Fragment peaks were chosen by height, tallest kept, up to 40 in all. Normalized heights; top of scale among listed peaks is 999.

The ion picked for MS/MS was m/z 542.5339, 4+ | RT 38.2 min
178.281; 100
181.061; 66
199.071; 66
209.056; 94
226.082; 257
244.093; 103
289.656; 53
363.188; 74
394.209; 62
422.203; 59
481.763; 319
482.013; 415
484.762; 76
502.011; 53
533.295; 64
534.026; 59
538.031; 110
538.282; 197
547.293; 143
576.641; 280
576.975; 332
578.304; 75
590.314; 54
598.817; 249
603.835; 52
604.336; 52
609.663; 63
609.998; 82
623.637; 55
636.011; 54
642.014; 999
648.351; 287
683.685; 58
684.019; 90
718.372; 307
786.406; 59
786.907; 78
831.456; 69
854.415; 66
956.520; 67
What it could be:
- ENPVRFEVIDHIGAGAVSEK: almost certain
Modified residues: none
Error: -0.2 ppm
Intensity explained: 82%
From protein: Molybdopterin molybdenumtransferase (moeA, O31703)
Position in protein: 73-92
Taxon: Bacillus subtilis
Assignments: b2-H2O = 226.082; b2 = 244.093; b5-H2O^2 = 289.656; y3 = 363.188; b4-H2O = 422.203; y18^4 = 481.763; y18^4 iso1 = 482.013; y10^2 = 484.762; y5 = 533.295; p-H2O^4 = 538.031; p-NH3^4 = 538.282; y16^3 = 576.641; y16^3 iso1 = 576.975; b5-H2O = 578.304; y6 = 590.314; y12^2 = 598.817; y17^3 = 609.663; y17^3 iso1 = 609.998; y18^3 = 642.014; y13^2 = 648.351; y8 = 718.372; y15^2 = 786.406; y15^2 iso1 = 786.907; y9 = 831.456; b7-H2O = 854.415

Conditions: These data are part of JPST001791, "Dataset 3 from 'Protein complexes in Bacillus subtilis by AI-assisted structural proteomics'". Sample from Bacillus subtilis subsp. subtilis str. 168. The digestion used trypsin. Acquired on Orbitrap Fusion Lumos.